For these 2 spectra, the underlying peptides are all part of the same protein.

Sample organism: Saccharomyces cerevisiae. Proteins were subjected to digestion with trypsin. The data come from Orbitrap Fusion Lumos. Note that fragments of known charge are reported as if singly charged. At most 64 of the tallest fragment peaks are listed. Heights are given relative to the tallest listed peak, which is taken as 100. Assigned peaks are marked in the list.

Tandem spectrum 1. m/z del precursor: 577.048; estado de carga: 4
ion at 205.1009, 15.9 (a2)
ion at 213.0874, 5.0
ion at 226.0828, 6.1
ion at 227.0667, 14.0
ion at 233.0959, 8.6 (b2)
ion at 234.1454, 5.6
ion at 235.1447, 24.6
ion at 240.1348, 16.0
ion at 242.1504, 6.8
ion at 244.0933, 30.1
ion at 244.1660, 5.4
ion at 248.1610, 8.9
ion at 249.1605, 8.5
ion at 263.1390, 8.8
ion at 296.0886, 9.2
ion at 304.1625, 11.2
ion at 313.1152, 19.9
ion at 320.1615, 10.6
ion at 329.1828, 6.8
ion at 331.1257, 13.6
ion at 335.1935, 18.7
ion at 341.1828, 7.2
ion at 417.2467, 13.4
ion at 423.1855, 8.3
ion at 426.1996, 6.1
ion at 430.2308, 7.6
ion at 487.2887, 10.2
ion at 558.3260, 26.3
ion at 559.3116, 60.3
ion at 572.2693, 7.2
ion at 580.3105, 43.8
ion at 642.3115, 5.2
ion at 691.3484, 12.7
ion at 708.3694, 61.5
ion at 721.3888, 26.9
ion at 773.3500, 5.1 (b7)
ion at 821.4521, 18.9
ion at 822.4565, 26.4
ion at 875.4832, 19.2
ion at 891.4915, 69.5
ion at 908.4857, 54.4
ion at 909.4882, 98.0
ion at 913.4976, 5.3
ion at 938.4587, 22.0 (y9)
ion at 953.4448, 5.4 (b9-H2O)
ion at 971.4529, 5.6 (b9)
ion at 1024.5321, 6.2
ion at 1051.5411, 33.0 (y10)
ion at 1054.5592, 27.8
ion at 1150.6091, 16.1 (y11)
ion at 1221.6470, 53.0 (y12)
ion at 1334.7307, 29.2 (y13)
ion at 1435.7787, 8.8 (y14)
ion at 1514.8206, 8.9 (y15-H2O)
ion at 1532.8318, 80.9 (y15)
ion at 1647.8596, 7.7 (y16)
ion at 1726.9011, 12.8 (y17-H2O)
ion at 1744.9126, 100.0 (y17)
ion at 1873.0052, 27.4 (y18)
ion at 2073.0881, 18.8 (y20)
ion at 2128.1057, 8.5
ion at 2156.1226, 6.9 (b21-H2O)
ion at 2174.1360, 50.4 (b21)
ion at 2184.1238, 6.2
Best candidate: MTAEKPDPTLAVIC[Carbamidomethyl]GAATKAFL [90%]

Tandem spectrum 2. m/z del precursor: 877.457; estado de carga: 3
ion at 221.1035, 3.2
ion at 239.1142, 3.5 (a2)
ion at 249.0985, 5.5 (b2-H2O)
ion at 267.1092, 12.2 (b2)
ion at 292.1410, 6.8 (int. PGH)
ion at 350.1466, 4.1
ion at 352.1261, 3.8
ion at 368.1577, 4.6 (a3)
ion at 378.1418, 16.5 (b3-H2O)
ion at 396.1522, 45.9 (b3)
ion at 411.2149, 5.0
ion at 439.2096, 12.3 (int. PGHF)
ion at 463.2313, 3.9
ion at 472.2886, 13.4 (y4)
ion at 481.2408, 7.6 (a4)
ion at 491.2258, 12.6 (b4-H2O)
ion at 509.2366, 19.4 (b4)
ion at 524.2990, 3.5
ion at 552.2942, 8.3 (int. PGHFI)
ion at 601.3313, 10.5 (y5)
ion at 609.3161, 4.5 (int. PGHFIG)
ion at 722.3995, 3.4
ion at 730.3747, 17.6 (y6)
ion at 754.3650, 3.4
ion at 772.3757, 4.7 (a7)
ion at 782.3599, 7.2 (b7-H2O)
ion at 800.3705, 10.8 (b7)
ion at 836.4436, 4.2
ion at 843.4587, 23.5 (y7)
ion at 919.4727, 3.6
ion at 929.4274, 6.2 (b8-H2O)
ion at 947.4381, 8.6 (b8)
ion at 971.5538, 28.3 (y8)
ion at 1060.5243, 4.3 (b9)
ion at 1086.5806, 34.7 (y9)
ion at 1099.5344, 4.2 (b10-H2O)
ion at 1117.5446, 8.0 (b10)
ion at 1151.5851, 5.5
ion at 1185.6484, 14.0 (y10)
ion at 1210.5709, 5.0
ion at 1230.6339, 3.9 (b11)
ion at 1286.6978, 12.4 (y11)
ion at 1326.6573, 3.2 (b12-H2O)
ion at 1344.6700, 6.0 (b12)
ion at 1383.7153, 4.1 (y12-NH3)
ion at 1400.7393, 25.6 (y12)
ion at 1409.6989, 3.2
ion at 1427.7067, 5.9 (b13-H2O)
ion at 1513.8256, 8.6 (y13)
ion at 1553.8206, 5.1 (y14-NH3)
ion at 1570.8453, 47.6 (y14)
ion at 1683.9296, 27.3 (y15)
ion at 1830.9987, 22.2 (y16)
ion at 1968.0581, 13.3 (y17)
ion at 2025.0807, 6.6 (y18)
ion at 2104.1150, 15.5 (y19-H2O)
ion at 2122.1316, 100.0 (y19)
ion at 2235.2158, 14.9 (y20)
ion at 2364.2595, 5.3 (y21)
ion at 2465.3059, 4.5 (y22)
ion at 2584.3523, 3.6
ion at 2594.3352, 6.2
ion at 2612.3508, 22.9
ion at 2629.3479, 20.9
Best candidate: [Formyl]-HTELPGHFIGLNTVDKLEESPLR [90%]

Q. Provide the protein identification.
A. Acetyl-CoA carboxylase (ACC1, Q00955).